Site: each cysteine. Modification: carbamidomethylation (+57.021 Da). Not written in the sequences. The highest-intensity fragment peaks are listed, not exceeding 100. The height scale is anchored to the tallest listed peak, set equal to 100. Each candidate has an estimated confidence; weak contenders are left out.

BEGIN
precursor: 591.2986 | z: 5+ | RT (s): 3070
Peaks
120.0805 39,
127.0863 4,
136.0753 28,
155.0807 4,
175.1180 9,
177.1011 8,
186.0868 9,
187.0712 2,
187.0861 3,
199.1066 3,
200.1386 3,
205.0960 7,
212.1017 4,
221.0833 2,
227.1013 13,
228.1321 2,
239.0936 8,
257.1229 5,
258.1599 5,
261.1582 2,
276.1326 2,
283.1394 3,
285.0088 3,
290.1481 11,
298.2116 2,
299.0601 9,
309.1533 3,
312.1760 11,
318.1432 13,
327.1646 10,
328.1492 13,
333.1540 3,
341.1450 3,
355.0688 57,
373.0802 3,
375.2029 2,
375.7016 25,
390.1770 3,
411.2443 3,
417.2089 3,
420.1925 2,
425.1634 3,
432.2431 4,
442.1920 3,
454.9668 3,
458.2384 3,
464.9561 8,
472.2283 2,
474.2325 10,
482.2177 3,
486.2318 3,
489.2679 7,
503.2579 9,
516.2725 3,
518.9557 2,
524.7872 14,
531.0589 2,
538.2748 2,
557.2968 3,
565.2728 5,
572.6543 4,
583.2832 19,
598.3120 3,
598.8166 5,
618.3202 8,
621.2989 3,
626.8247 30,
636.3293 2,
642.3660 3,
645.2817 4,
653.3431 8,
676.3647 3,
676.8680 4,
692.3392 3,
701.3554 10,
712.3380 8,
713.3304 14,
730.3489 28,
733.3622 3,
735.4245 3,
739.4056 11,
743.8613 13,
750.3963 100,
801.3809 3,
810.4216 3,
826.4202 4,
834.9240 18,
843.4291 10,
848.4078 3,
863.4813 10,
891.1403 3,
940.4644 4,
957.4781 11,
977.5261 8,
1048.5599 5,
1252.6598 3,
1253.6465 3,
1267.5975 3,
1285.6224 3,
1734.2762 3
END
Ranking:
1. QQPTQFINPETPGYVGFANLPNQVHR - 0.99
Modified residues: none | Elemental formula: C133H198N38O39 | Share of listed intensity explained: 74% | Taxon: Homo sapiens | Measured neutral mass: 2951.457 Da | Stretches of unproven order: P3-Q5, P9-T11, P12-Y14, N22-Q23
Marked peaks: 175.12 = y1; 312.18 = y2; 411.24 = y3; 653.34 = y5; 750.40 = y6; 375.70 = y6^2; 863.48 = y7; 432.24 = y7^2; 977.53 = y8; 489.27 = y8^2; 1048.56 = y9; 524.79 = y9^2; 598.31 = y10^2; 1252.66 = y11; 626.82 = y11^2; 676.36 = y12^2; 834.92 = y15^2; 257.12 = b2; 583.28 = b5; 730.35 = b6; 843.43 = b7; 957.48 = b8; 733.36 = y6-NH3; 516.27 = y9-NH3^2; 618.32 = y11-NH3^2; 565.27 = b5-H2O; 712.34 = b6-H2O; 713.33 = b6-NH3; 1267.60 = b11-NH3; 127.09 = int(PG-CO); 155.08 = int(PG); 177.10 = int(GF-CO); 186.09 = int(AN); 199.11 = int(PT); 200.14 = int(IN-CO); 205.10 = int(GF); 212.10 = int(NP); 227.10 = int(PE); 228.13 = int(IN); 261.16 = int(FI); 276.13 = int(QF); 309.15 = int(QPT-H2O); 318.14 = int(PGY); 327.16 = int(QPT); 328.15 = int(PET); 333.15 = int(FAN); 341.15 = int(NPE); 375.20 = int(FIN); 390.18 = int(GFAN); 417.21 = int(PGYV); 442.19 = int(NPET); 474.23 = int(PTQF); 503.26 = int(QFIN); 621.30 = int(PGYVGF); 645.28 = int(PETPGY); 701.36 = int(PTQFIN); 120.08 = immonium F; 136.08 = immonium Y; 598.82 = y10^2+i; 676.87 = y12^2+i

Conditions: The material is from Homo sapiens. Protease: trypsin. Fragmentation by HCD.